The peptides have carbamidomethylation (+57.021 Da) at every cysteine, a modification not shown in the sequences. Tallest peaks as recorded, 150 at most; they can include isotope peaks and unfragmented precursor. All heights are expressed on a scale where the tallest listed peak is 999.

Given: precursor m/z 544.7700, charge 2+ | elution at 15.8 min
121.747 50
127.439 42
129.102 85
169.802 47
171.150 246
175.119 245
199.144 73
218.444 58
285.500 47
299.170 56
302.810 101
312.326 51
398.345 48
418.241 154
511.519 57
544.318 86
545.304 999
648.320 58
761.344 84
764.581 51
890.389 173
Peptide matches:
  VVENGGDTAAR 0.90
Mods: none | Mass error: -0.3 ppm | Share of listed intensity explained: 35% | Protein match: Probable alcohol dehydrogenase (PMI0657, B4ESZ6) | Residues: 230-240 | Measured neutral mass: 1087.525 Da
Peak annotations: 171.150: a2+; 175.119: y1+; 199.144: b2+; 418.241: y4+; 761.344: y8+; 890.389: y9+

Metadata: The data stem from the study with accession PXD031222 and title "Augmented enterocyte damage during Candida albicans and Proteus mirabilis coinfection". The study's record names Candida albicans and Proteus mirabilis HI4320. The sample: strain: HI4320; medium: KBM cell culture medium; treatment: none (unconditioned medium); time: 5 h. Protease for the digest: trypsin. Instrument | Q Exactive HF.